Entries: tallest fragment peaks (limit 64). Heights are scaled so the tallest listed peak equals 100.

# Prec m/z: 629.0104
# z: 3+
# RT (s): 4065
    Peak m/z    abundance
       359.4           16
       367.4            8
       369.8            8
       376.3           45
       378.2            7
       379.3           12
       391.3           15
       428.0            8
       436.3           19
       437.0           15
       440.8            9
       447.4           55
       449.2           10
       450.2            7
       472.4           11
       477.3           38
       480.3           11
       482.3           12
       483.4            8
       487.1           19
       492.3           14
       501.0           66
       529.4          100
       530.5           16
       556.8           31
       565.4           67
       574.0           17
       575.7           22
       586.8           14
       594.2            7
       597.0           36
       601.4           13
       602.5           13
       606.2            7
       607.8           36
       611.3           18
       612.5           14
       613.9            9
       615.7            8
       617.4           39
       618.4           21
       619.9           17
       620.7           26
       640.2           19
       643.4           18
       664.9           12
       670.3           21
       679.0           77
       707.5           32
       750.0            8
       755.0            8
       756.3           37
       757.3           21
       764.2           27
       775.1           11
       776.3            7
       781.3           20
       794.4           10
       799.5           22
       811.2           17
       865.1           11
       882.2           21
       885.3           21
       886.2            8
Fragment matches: b5++ = 436.3 | y4+ = 472.4 | b2+ = 480.3 | b6++ = 501.0 | y5+ = 529.4 | y5+ 13C = 530.5 | b7++ = 565.4 | b3+ = 643.4 | b9++ = 679.0 | b10++ = 707.5 | b11-H2O++ = 755.0 | y7+ = 756.3 | b12++ = 799.5 | y8+ = 885.3 | y8+ 13C = 886.2
Candidates, best first:
* (+229.16)-HLYNNEEQVGLAIR, 99%
Modified residues: a TMT 6/10/11-plex tag on the N-terminus; Molecular formula: C80[13C]4H134N23[15N]O25; Mass error: +2.0 ppm; Explained intensity: 38%; Cleavages seen: 8 of 13; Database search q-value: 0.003; Precursor neutral mass: 1884.009 Da; Residues whose order the peaks leave open: H1-L2, Q8-V9, L11-A12, I13-R14

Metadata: The sample analysed here came from Homo sapiens. Sample details: run type: fraction series; material: hiPSC-derived pancreatic endocrine cells and adult pancreatic islets (mixed in TMT pool); extract: basic pH reversed-phase peptide fraction. Peptides were produced with trypsin as the protease. Note that the data were acquired on Orbitrap Fusion with CID fragmentation. Fragment m/z values are accurate only to about 0.5.